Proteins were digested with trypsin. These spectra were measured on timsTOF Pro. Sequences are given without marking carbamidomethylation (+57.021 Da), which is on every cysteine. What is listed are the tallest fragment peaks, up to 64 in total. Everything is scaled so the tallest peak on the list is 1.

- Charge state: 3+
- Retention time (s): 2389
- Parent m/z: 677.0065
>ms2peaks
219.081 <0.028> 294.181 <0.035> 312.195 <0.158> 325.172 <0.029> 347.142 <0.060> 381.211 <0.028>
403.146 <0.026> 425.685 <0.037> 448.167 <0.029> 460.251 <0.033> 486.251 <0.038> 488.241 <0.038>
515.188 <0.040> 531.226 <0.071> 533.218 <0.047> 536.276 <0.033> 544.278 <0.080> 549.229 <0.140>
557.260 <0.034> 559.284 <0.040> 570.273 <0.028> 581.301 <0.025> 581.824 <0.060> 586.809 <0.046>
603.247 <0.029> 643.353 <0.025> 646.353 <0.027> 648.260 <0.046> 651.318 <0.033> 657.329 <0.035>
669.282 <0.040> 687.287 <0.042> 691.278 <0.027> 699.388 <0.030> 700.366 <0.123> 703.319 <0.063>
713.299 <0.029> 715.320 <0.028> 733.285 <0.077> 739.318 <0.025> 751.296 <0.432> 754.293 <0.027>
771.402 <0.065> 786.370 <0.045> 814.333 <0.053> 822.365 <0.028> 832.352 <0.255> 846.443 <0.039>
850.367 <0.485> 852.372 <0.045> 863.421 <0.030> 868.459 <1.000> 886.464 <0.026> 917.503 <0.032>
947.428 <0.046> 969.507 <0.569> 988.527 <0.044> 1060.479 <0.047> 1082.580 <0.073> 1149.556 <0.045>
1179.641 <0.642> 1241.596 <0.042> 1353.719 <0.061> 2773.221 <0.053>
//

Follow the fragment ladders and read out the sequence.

Neutral precursor mass: 2027.998 Da, from m/z 677.0065 at charge 3+.

The y ions, taken from the C-terminus, build up from water plus a proton (19.018):
y2 294.181: +275.163 = maybe F + K; order not shown
y3 381.211: +87.030 = S
y4 544.278: +163.067 = Y
y5 643.353: +99.075 = V
y6 700.366: +57.013 = G
y7 771.402: +71.036 = A
y8 868.459: +97.057 = P
y9 969.507: +101.048 = T
y10 1082.580: +113.073 = L/I
y11 1179.641: +97.061 = P
Step from the final y ion to the whole peptide (MH+): 849.36 = an unassigned stretch

b series (read from the N-terminus; start 1.007, a proton):
b2 219.081: +218.074 = maybe A + M(+15.99), or M + S; order not shown
b3 347.142: +128.061 = Q
b5 549.229: +202.087 = maybe A + M, or T + T; order not shown
b7 751.296: +202.067 = maybe A + M, or D + S; order not shown
b8 850.367: +99.071 = V
b9 947.428: +97.061 = P

Together the steps give <gap 218.074>Q<gap 202.087><gap 202.067>VPLTPAGVYS<gap 275.163>, with each open stretch written as its mass. L stands for leucine or isoleucine, which have the same mass.

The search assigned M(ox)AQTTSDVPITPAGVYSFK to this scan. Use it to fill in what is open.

Gap 218.074 -> M(ox)A (218.073)
Gap 202.087 -> TT (202.095)
Gap 202.067 -> SD (202.059)
Gap 275.163 -> FK (275.163)
Total: 2027.987 Da calculated, 2027.998 Da from the precursor.

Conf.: 99%
Fragment matches:
868.459  y8
1179.641  y11
969.507  y9
850.367  b8
751.296  b7
832.352  b8-H2O
312.195  PIT internal
549.229  b5
700.366  y6
544.278  y4
733.285  b7-H2O
1082.580  y10
531.226  b5-H2O
771.402  y7
347.142  b3
1060.479  b10
947.428  b9
786.370  b8-CH4SO
1241.596  b12-NH3
294.181  y2
381.211  y3
822.365  a8
219.081  b2
643.353  y5